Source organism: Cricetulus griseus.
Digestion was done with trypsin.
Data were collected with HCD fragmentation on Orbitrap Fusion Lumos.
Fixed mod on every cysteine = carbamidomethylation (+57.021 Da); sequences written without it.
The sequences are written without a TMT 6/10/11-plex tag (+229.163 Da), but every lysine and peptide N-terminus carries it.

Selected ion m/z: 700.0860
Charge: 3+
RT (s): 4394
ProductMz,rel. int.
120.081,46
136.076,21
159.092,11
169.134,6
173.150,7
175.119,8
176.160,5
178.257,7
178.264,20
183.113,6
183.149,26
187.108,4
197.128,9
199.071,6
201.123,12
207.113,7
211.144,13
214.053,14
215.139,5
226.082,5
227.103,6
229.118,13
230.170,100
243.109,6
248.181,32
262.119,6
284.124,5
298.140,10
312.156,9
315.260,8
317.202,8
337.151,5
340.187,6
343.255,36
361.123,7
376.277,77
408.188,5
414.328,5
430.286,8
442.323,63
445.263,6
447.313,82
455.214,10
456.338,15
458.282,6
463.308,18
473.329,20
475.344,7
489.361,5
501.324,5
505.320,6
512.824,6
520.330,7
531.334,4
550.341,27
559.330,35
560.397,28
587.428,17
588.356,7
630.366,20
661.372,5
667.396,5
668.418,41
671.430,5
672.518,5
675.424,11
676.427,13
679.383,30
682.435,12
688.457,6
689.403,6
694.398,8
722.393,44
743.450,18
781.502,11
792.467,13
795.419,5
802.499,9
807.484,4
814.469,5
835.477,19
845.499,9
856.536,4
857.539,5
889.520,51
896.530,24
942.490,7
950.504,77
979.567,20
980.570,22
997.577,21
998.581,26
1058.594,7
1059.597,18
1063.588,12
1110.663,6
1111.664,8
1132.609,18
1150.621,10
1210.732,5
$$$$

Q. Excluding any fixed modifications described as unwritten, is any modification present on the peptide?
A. No reportable modification.

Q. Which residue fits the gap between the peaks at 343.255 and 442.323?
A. The observed gap, 99.068, agrees with the residue mass of valine (V), 99.068.

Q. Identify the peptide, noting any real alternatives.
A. LVPELDTIVPLESSK
Estimated confidence: 0.99
Other candidates: none in contention

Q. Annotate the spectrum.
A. y_1+ at 376.277 | y_2+ at 463.308 | y_3+ at 550.341 | y_4+ at 679.383 | y_5+ at 792.467 | y_6+ at 889.520 | y_6++ at 445.263 | b_1+ at 343.255 | b_2+ at 442.323 | b_4+ at 668.418 | b_5+ at 781.502 | b_6+ at 896.530 | b_7+ at 997.577 | b_8+ at 1110.663 | y_4-H2O+ at 661.372 | b_7-H2O+ at 979.567 | a_1+ at 315.260 | a_2+ at 414.328 | internal PEL at 340.187 | internal PELD at 455.214 | intact tag at 230.170 | b_7-H2O+ isotope at 980.570 | b_8+ isotope at 1111.664
Another precursor seems to contribute: SLEYLDLSFNQIAK, 3+, precursor 700.40. Ions: b_2+ at 430.286 | y_2+ at 447.313 | b_3+ at 559.330 | y_3+ at 560.397 | y_4+ at 688.457 | b_4+ at 722.393 | y_5+ at 802.499 | b_5+ at 835.477 | b_6+ at 950.504 | b_7+ at 1063.588 | b_8+ at 1150.621